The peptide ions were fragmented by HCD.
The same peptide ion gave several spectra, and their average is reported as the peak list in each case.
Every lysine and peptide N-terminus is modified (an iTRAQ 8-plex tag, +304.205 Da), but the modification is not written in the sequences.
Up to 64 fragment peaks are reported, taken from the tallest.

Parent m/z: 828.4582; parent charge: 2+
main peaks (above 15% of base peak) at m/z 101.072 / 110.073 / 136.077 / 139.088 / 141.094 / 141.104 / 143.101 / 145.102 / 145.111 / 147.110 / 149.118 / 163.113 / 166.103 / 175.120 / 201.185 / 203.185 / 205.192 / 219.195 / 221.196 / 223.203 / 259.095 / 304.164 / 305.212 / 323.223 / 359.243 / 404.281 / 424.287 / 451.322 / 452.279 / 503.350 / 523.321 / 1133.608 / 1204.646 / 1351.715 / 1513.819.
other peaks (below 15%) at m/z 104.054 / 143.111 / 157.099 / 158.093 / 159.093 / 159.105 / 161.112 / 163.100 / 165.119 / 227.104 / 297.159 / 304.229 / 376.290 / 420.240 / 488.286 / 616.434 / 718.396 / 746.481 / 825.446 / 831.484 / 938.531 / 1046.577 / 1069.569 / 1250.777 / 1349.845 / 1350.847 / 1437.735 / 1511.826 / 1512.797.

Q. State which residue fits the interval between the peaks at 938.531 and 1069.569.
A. Observed difference: 131.038. Matching residue: methionine (M). Residue mass: 131.040.

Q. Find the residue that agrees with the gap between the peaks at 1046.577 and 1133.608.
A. It works out to 87.031, which fits serine (S) (residue mass 87.032).

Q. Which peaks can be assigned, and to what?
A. y1 at 175.12, y3 at 359.24, y4 at 488.29, y6 at 718.40, y7 at 831.48, y9 at 1046.58, y10 at 1133.61, y11 at 1204.65, b1 at 452.28, b2 at 523.32, b5 at 825.45, b6 at 938.53, b7 at 1069.57, y1-17 at 158.09, a1 at 424.29, imm(Q) at 101.07, imm(M) at 104.05, tag ion at 305.21

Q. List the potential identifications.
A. FASSQLMVEAIR [confident]

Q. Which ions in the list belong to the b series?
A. b1, b2, b5, b6 and b7.

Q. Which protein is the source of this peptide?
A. Thiazole synthase (thiG, P30139), residues 20 to 31.

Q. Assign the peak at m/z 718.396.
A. The ion at m/z 718.396 is y6, corresponding to the last 6 residues (MVEAIR), charge 1+.

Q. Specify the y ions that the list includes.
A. y1, y3, y4, y6, y7, y9, y10 and y11.